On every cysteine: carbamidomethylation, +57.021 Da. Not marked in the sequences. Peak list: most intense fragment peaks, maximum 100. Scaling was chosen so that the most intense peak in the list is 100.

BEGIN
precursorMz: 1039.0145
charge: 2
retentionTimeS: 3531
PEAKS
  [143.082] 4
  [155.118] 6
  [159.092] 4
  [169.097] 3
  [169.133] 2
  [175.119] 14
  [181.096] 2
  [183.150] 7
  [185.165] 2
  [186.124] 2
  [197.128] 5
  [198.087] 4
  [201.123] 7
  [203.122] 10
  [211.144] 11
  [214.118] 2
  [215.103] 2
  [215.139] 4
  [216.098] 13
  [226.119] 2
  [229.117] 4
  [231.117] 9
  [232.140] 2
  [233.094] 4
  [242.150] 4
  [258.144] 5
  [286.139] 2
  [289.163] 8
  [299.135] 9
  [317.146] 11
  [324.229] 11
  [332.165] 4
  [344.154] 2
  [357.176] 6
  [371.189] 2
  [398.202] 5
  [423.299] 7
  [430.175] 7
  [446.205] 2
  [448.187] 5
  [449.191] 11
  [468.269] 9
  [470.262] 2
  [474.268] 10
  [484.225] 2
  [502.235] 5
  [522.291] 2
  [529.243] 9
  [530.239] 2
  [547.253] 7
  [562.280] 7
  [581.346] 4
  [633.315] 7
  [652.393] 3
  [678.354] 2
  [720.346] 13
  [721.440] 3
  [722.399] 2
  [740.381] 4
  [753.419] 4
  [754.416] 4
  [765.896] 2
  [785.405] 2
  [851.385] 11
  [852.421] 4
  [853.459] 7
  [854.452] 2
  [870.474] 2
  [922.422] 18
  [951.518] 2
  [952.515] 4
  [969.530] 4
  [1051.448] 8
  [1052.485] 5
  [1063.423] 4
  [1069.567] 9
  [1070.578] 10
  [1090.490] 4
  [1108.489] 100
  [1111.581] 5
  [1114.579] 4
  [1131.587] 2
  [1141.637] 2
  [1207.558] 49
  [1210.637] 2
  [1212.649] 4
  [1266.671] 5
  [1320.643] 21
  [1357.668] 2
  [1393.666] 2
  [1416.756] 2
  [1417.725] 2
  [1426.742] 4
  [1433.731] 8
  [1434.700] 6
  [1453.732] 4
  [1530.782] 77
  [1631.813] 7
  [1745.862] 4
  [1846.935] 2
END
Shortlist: {"VMTNTPLLVGEAMSAICGGR": "firm"}
PTMs: only the fixed ones
Formula: C86H149N25O28S3
Calculated mass: 2076.0166 Da
Mass error: -1.0 ppm
Bonds covered: 17 of 19
Taxon: Frankia alni
Measured neutral mass: 2076.014 Da
Peak labels: 175.119 = y1; 183.150 = internal PL-CO; 198.087 = internal TN-H2O; 203.122 = a2; 211.144 = internal PL; 216.098 = internal TN; 231.117 = b2; 232.140 = y2; 233.094 = internal MT; 286.139 = internal VGE; 289.163 = y3; 299.135 = internal TNT-H2O; 317.146 = internal TNT; 324.229 = internal PLL; 332.165 = b3; 357.176 = internal VGEA; 423.299 = internal PLLV; 446.205 = b4; 448.187 = internal MTNT; 449.191 = y4; 529.243 = b5-H2O; 547.253 = b5; 562.280 = y5; 633.315 = y6; 720.346 = y7; 765.896 = y15^2+; 851.385 = y8; 853.459 = b8-NH3; 870.474 = b8; 922.422 = y9; 951.518 = b9-H2O; 952.515 = b9-NH3; 969.530 = b9; 1090.490 = y11-H2O; 1108.489 = y11; 1207.558 = y12; 1320.643 = y13; 1357.668 = b13; 1433.731 = y14; 1530.782 = y15; 1631.813 = y16; 1745.862 = y17; 1846.935 = y18

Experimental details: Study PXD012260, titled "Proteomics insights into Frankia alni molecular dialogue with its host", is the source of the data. Organism: Frankia alni ACN14a. Recorded for this sample: strain: ACN14a. Peptides were generated by digestion with trypsin. Instrument: Q Exactive.